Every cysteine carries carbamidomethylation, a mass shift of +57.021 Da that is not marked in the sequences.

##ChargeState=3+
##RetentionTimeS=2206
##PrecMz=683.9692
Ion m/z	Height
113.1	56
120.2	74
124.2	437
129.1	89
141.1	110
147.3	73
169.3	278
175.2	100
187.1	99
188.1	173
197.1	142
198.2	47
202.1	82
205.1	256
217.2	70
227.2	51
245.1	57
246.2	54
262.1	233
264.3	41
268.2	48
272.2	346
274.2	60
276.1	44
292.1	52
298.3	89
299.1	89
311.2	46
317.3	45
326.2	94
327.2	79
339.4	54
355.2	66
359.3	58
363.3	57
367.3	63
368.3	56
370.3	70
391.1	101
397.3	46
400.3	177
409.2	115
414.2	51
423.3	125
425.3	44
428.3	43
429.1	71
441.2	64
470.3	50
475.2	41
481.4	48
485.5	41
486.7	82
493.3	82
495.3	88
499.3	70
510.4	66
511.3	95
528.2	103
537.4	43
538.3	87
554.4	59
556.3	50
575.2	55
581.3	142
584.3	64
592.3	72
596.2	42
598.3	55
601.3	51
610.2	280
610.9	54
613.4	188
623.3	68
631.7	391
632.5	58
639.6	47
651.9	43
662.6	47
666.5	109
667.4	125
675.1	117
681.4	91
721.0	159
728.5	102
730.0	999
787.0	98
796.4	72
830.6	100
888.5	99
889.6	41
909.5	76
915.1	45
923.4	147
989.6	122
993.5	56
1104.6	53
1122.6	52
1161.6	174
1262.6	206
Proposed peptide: GM[+15.9949]GESNPVTGN[+0.9840]TCDNVKPR
Estimated confidence: 98%
Lower-ranked matches: nothing close
Mods: oxidation on M2 and deamidation on N11 | Molecular formula: C80H132N26O33S2 | Bonds covered: 17 of 18 | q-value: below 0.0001
Annotated peaks: 175.2 y1+; 272.2 y2+; 400.3 y3+; 499.3 y4+; 613.4 y5+; 728.5 y6+; 888.5 y7+; 989.6 y8+; 495.3 y8++; 1104.6 y9+; 1161.6 y10+; 581.3 y10++; 1262.6 y11+; 631.7 y11++; 681.4 y12++; 730.0 y13++; 787.0 y14++; 830.6 y15++; 923.4 y17++; 205.1 b2+; 262.1 b3+; 391.1 b4+; 592.3 b6+; 721.0 y13-H2O++; 187.1 b2-H2O+; 575.2 b6-NH3+; 889.6 y7+ isotope

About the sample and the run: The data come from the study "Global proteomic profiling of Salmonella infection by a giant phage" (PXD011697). The specimen is from Salmonella phage SPN3US. Sample conditions: material: cells; medium: M9CA medium with glucose. Proteins were subjected to digestion with trypsin. Tandem mass spectra were obtained on Orbitrap Fusion Lumos. Fragment tolerance: 0.5 m/z.